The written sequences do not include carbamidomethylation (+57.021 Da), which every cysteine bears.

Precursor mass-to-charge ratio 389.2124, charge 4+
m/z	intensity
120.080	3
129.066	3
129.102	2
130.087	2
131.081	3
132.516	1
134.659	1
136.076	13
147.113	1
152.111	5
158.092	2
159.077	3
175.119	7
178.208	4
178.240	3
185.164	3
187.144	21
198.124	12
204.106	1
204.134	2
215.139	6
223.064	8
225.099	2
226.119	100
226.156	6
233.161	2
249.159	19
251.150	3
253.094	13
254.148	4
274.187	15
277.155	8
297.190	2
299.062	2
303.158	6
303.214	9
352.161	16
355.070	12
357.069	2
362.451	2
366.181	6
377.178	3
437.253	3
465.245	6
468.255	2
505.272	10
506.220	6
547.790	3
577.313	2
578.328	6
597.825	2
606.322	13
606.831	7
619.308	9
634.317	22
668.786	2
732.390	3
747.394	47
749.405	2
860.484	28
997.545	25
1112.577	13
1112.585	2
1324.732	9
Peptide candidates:
#1 AGTIVDHLLESDRK (0.99)
Calculated mass: 1552.8209 Da
Intensity explained: 40%
Backbone bonds with an ion: 11 of 13
Measured neutral mass: 1552.820 Da
Order not fixed by the main ion series: A1-G2, S11-D12
Identified fragments:
b2: 129.066
y1-H2O: 129.102
y1-NH3: 130.087
y1: 147.113
y2^2: 152.111
y2: 303.214
internal VDH: 352.161
internal DHL: 366.181
internal IVDH: 465.245
y4: 505.272
y9-H2O^2: 547.790
y10^2: 606.322
y5: 634.317
y6: 747.394
y7: 860.484
y8: 997.545
y9: 1112.577
y11: 1324.732

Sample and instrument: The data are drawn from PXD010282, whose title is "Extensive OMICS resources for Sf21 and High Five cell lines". The study's record names Spodoptera frugiperda and Trichoplusia ni. Sample details: strain: High Five; material: cells; extract: tryptic peptides, high pH reversed-phase prefractionated; method: MaxQuant Andromeda peak list, HCD FTMS. The proteins had been digested by trypsin. Peaks come from MaxQuant's processed lists, in which most multiply charged fragments are given as 1+.